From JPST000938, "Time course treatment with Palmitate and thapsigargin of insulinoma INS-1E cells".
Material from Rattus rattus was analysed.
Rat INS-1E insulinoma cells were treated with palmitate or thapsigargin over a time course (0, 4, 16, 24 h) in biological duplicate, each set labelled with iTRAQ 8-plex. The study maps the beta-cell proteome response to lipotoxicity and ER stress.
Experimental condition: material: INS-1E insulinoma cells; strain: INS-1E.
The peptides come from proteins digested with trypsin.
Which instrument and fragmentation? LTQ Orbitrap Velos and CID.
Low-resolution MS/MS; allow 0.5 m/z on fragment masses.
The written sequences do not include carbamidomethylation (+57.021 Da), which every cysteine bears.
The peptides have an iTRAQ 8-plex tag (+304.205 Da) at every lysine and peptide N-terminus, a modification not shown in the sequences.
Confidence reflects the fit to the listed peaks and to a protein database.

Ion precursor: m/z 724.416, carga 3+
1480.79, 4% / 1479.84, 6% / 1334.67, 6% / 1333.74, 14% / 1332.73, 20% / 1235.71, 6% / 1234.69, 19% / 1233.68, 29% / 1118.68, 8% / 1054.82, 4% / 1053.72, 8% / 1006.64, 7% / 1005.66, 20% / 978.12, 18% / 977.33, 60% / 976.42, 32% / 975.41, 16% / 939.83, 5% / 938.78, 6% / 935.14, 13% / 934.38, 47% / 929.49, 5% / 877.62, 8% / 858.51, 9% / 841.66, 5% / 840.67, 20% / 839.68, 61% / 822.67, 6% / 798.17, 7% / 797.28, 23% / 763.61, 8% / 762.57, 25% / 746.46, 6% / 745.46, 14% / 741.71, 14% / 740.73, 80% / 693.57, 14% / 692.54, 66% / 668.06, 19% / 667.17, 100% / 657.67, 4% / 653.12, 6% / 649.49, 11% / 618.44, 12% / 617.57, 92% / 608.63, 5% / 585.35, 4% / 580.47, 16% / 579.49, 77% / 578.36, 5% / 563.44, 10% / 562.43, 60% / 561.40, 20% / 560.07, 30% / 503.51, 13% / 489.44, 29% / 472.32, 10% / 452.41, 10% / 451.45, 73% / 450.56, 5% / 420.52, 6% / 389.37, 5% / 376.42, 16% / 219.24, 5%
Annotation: 451.45 y1; 579.49 y2; 692.54 y3; 839.68 y4; 420.52 y4^2; 938.78 y5; 1053.72 y6; 376.42 b1; 489.44 b2; 649.49 b3; 762.57 b4; 877.62 b5; 1005.66 b6; 503.51 b6^2; 1118.68 b7; 560.07 b7^2; 1233.68 b8; 617.57 b8^2; 1332.73 b9; 667.17 b9^2; 1479.84 b10; 740.73 b10^2; 797.28 b11^2; 561.40 y2-H2O; 562.43 y2-NH3; 822.67 y4-NH3; 608.63 b8-H2O^2; 452.41 y1 M+1; 563.44 y2-NH3 M+1; 580.47 y2 M+1; 693.57 y3 M+1; 763.61 b4 M+1; 840.67 y4 M+1; 939.83 y5 M+1; 1006.64 b6 M+1; 1054.82 y6 M+1; 1234.69 b8 M+1; 1333.74 b9 M+1; 1480.79 b10 M+1
Best hit: ALCIDQLDVFLQK
Probability correct: 99%
Monoisotopic mass: 2170.2281 Da | Neutral mass: 2170.226 Da